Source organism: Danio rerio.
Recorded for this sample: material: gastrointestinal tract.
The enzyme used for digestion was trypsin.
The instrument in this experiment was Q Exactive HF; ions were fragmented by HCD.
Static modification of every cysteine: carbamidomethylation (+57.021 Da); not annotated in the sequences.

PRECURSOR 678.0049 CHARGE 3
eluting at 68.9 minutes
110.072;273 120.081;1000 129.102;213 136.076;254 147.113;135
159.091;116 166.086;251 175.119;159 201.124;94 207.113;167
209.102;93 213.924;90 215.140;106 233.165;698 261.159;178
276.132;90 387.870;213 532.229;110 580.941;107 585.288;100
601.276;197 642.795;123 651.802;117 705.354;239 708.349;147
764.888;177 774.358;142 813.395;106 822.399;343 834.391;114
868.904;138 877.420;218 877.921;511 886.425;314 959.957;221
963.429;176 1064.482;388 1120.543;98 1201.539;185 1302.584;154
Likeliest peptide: LFQDLLTHTEESSENIR
Match probability: 99%
Mods: none
Formula: C87H138N24O32
Mass error: +1.0 ppm
What each peak is: {"y1": 175.119, "y6": 705.354, "y7": 834.391, "y8": 963.429, "y9": 1064.482, "y10": 1201.539, "y10++": 601.276, "y11": 1302.584, "y11++": 651.802, "y12++": 708.349, "y13++": 764.888, "y14++": 822.399, "y15++": 886.425, "y16++": 959.957, "b2": 261.159, "y11-H2O++": 642.795, "y14-H2O++": 813.395, "y15-H2O++": 877.420, "y15-NH3++": 877.921, "a2": 233.165, "int LT": 215.140, "int FQ": 276.132, "H immonium": 110.072, "F immonium": 120.081}